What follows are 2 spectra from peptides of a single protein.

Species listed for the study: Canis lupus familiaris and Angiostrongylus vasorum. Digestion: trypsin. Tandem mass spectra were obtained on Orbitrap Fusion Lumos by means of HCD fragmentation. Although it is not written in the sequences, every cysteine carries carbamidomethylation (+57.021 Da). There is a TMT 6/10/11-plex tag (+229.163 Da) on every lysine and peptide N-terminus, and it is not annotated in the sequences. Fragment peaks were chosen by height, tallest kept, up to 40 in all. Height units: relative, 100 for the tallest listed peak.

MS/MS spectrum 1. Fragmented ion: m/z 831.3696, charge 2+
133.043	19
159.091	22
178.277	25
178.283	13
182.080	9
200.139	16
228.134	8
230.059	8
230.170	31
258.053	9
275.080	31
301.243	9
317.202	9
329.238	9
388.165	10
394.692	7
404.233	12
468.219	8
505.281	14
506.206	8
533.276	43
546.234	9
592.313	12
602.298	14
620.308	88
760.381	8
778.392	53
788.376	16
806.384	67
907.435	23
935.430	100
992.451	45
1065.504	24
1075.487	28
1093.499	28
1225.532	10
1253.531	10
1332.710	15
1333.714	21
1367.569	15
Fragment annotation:
mz,ion
182.08,y1+
317.20,b1+
404.23,b2+
533.28,b3+
620.31,b4+
806.38,b5+
935.43,b6+
992.45,b7+
1093.50,b8+
1253.53,b9+
1367.57,b10+
602.30,b4-H2O+
788.38,b5-H2O+
1075.49,b8-H2O+
505.28,a3+
592.31,a4+
778.39,a5+
907.44,a6+
1065.50,a8+
1225.53,a9+
200.14,NL-CO internal
228.13,NL internal
275.08,CN internal
388.17,CNL internal
133.04,imm C(cam)
159.09,imm W
230.17,intact tag
Interpretation: SSESWEGTCNLY
Probability correct: 0.99

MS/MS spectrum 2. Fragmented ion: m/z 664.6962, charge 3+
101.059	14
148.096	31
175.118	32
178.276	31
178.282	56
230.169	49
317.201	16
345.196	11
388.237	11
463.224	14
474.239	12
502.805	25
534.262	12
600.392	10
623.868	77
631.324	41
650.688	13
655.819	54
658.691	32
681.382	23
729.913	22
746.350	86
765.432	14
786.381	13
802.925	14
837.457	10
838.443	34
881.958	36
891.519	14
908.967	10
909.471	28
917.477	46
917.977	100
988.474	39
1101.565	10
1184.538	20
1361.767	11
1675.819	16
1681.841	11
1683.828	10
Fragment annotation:
mz,ion
175.12,y1+
463.22,y5+
534.26,y6+
891.52,y7+
502.81,y8++
623.87,y10++
1361.77,y11+
681.38,y11++
802.93,y13++
838.44,y14++
317.20,b1+
388.24,b2+
631.32,b4+
746.35,b5+
988.47,b7+
1101.57,b8+
729.91,b9++
765.43,b10++
837.46,b12++
658.69,prec-H2O+++
600.39,EIK internal
230.17,intact tag
Interpretation: SAQDDIEIKASGSGR
Probability correct: 0.99

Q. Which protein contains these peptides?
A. Complement C3 (LOC484960, A0A8C0P4C6, Canis lupus).